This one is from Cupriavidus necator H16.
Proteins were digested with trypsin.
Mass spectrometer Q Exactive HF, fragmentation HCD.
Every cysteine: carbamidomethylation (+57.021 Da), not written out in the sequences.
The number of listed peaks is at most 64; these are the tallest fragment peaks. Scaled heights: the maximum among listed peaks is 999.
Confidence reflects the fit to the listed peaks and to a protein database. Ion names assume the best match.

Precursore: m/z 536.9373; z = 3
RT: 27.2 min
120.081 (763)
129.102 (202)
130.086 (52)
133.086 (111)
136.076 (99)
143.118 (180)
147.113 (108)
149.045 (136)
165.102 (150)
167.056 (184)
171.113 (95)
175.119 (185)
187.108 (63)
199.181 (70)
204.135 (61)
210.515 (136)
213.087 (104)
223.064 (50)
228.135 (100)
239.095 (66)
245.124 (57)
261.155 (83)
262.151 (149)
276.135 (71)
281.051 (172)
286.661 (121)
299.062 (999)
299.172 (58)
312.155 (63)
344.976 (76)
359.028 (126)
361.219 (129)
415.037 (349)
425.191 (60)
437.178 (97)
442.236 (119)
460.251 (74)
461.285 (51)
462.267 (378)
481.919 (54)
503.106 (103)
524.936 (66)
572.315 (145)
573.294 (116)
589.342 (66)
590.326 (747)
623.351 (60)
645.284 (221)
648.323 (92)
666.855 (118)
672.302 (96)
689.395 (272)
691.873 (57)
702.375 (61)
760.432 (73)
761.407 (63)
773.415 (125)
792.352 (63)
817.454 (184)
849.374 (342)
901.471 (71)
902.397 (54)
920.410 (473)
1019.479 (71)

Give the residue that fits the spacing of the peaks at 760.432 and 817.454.
It works out to 57.022, which fits glycine (G) (residue mass 57.021).

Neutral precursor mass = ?
1607.790 Da, found by subtracting 1.00728 from the m/z and multiplying the difference by 3.

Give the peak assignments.
120.08	imm F
590.33	y5
920.41	b10
462.27	y4
849.37	b9
689.40	y6
645.28	b7
175.12	y1
817.45	y8
143.12	int. AV-CO
262.15	y2
572.32	y5-H2O
361.22	y3
286.66	y5-H2O(2+)
573.29	y5-NH3
228.14	int. VQ
171.11	int. AV
760.43	y7
1019.48	b11
276.14	int. FGA
792.35	b8
187.11	int. VS
425.19	b9(2+)
299.17	int. AVQ
245.12	y2-NH3
902.40	b10-H2O

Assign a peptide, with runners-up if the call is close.
#1 KADSADGFGAVQTVSR | very high, 99%

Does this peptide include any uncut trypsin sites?
Cleavage was missed after K1, for a total of 1.

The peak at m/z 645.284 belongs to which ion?
m/z: 645.284 | Ion: b7 | Description: the first 7 residues (KADSADG), charge 1+